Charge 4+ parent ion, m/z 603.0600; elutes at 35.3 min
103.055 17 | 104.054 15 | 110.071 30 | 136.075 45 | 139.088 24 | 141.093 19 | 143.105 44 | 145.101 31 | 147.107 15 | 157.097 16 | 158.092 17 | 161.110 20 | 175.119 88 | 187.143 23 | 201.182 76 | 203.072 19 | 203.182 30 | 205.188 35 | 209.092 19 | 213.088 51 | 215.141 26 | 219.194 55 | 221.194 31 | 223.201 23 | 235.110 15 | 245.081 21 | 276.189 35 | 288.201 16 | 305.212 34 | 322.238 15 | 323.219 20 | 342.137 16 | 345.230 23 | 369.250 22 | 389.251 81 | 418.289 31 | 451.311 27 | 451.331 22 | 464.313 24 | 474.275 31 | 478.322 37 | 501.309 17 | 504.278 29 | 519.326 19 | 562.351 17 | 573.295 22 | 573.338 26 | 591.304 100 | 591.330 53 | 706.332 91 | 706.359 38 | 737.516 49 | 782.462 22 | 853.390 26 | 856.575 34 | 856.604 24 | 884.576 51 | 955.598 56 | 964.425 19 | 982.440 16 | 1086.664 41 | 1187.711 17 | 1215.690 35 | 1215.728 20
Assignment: [iTRAQ8plex]-K[iTRAQ8plex]FAMEPDEFDSDTLR
Confidence: firm
Not ruled out: none
Modified residues: an iTRAQ 8-plex tag on the N-terminus and an iTRAQ 8-plex tag on K1
Elemental formula: C92[13C]14H165N25[15N]2O34S
Monoisotopic mass: 2408.2143 Da
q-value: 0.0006
Source protein: Protein disulfide-isomerase (PDIA4, A0ABI8A4T8)
Residues: 635-649
Neutral mass: 2408.211 Da
Order taken from the database: P6-D7
Fragment matches: [(175.119, "y1+"), (288.201, "y2+"), (389.251, "y3+"), (504.278, "y4+"), (591.304, "y5+"), (706.332, "y6+"), (853.390, "y7+"), (982.440, "y8+"), (737.516, "b1+"), (884.576, "b2+"), (955.598, "b3+"), (478.322, "b3++"), (1086.664, "b4+"), (1215.690, "b5+"), (158.092, "y1-NH3+"), (573.295, "y5-H2O+"), (964.425, "y8-H2O+"), (856.575, "a2+"), (104.054, "M immonium"), (305.212, "intact tag")]

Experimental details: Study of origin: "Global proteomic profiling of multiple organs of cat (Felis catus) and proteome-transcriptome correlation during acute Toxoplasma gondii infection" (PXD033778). Taxonomy: Felis catus. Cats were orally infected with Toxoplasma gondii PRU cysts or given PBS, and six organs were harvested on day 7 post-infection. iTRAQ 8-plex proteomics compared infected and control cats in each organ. Peptides were produced with trypsin as the protease. Instrument used: TripleTOF 5600.